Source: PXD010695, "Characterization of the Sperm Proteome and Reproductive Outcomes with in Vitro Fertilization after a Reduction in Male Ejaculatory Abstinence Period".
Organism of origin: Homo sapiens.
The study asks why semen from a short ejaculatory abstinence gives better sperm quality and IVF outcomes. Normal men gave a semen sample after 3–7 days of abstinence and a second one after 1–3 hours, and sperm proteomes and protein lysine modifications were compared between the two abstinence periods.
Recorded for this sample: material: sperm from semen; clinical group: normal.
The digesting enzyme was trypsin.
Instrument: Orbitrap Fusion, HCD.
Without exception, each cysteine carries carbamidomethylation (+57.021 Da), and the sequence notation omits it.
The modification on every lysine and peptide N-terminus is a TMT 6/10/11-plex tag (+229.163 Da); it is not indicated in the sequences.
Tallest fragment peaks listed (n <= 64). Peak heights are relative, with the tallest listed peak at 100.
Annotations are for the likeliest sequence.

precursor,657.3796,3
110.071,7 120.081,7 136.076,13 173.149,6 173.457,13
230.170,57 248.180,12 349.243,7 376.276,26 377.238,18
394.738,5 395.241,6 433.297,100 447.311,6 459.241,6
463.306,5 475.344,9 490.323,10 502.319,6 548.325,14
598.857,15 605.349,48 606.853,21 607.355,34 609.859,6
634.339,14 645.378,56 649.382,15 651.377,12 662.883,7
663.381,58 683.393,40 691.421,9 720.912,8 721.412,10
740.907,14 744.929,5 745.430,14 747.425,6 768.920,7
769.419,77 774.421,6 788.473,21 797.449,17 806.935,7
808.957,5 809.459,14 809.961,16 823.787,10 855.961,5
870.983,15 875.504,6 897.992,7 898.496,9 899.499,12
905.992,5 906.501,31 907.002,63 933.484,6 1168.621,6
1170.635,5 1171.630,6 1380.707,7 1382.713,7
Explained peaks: imm. F (120.081); whole tag (230.170); a1 (349.243); y1 (376.276); b1 (377.238); y2 (433.297); b2 (490.323); y3 (548.325); b6^2 (598.857); b3 (605.349); y7^2 (609.859); y4 (645.378); p-H2O^3 (651.377); b7^2 (663.381); y8^2 (683.393); int. FSKE (721.412); y9^2 (740.907); b9^2 (769.419); y5 (774.421); y10^2 (797.449)
Top candidate: FLDFSKEPN(+0.98)GK (99%)
Mods: deamidation on N9
Calculated monoisotopic mass: 1969.1129 Da
Precursor mass error: +2.1 ppm
Share of listed intensity explained: 55%
Bonds covered: 9 of 10
Protein match: EF-hand calcium-binding domain-containing protein 6 (EFCAB6, Q5THR3)
Residues: 643-653
Observed mass: 1969.117 Da
Residues whose order the peaks leave open: S5-K6